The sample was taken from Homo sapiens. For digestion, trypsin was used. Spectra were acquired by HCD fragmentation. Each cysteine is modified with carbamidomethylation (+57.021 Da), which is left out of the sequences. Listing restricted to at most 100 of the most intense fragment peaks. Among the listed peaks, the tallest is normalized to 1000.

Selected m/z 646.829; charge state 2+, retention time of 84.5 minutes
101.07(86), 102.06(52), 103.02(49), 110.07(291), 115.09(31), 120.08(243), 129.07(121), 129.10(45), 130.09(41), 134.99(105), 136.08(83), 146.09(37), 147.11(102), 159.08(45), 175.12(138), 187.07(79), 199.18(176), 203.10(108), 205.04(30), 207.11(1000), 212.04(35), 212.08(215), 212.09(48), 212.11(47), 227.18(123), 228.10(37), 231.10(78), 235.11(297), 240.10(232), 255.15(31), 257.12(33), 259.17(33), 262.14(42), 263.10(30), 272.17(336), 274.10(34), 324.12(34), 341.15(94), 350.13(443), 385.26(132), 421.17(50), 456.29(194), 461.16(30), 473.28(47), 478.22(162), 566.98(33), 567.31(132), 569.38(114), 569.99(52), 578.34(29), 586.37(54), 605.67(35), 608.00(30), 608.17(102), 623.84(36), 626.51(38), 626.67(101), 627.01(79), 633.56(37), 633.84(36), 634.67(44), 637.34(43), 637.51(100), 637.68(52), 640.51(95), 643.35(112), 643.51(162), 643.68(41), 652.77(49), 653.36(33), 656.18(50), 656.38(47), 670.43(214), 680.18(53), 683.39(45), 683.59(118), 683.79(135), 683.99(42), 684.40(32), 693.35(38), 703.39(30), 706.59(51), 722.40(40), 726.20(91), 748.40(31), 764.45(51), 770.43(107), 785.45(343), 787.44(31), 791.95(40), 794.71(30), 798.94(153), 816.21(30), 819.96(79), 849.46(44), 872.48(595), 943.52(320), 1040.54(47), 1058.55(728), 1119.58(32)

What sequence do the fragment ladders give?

Neutral mass 1291.643 Da (precursor m/z 646.829, 2+).

y-ion series, C-terminus onward, starting at 19.018 (water plus a proton):
y1 175.12: +156.10 = R
y2 272.17: +97.05 = P
y3 385.26: +113.09 = L/I
y4 456.29: +71.03 = A
y5 569.38: +113.09 = L/I
y6 670.43: +101.05 = T
y7 785.45: +115.02 = D
y8 872.48: +87.03 = S
y9 943.52: +71.04 = A
y10 1058.55: +115.03 = D
From the last y ion to the whole peptide (MH+): 234.10 = a mass that would fit A + Y, or F + S, or H + P

b-ion series, N-terminus onward, starting at 1.007 (a proton):
b2 235.11: +234.10 = a mass that would fit A + Y, or F + S, or H + P
b3 350.13: +115.02 = D
b4 421.17: +71.04 = A

That gives (234.10 Da)DASDTLALPR; these steps do not settle the rest. L is written for L/I.

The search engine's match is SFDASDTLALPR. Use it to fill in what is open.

Gap 234.10 -> SF (234.100)
Whole peptide: calculated 1291.641 Da, measured 1291.643.

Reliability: high, 99%
Marked peaks: a2 at 207.11 | y10 at 1058.55 | y8 at 872.48 | b3 at 350.13 | y7 at 785.45 | y2 at 272.17 | y9 at 943.52 | b2 at 235.11 | F immonium at 120.08 | y6 at 670.43 | y4 at 456.29 | y1 at 175.12 | y3 at 385.26 | y5 at 569.38 | int DA at 187.07 | b4 at 421.17 | y10-18 at 1040.54 | int AS at 159.08 | int DAS at 274.10 | y2-17 at 255.15 | int FD at 263.10